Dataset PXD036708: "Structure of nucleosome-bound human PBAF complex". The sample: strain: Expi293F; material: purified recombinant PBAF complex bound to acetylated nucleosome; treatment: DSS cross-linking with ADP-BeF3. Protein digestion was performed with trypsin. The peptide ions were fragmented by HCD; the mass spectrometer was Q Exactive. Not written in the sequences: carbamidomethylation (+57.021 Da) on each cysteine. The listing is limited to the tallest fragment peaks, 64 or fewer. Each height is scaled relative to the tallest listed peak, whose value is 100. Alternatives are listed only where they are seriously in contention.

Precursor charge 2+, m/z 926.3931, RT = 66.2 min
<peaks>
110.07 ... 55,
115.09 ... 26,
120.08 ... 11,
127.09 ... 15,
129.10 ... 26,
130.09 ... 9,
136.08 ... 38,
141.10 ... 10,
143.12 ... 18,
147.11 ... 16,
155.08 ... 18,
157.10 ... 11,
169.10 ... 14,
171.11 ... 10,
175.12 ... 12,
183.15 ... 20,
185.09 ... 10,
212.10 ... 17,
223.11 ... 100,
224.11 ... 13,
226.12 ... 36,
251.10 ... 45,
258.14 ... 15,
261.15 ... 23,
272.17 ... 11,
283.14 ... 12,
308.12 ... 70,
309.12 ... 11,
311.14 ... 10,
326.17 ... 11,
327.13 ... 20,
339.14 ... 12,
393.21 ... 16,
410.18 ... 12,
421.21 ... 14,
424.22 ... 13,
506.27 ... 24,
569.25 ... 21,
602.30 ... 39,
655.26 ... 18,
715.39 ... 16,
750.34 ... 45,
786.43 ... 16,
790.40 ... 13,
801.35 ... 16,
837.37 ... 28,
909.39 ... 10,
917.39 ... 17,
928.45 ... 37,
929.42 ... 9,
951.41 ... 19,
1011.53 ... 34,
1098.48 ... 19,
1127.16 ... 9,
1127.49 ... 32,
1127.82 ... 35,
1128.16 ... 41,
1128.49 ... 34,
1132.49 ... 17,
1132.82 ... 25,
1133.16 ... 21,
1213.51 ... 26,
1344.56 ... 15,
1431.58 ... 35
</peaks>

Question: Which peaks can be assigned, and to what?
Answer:
- 147.11: y1 +K
- 261.15: y2 +N
- 424.22: y3 +Y
- 750.34: y6 +PND
- 837.37: y7 +S
- 951.41: y8 +N
- 1098.48: y9 +F
- 1213.51: y10 +D
- 1344.56: y11 +M
- 1431.58: y12 +S
- 801.35: y14²⁺ +GL
- 251.10: b2 +SY
- 308.12: b3 +G
- 421.21: b4 +L
- 129.10: y1-H2O
- 130.09: y1-NH3
- 223.11: a2
- 393.21: a4
- 917.39: precursor-H2O²⁺
- 258.14: GLS internal
- 327.13: PND internal
- 120.08: F immonium
- 136.08: Y immonium

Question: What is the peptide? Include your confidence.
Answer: SYGLSMDFNSPNDYNK [0.99]

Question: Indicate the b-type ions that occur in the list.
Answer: b2, b3 and b4.

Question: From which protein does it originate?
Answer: AT-rich interactive domain-containing protein 2 (ARID2, Q68CP9), residues 145 to 160.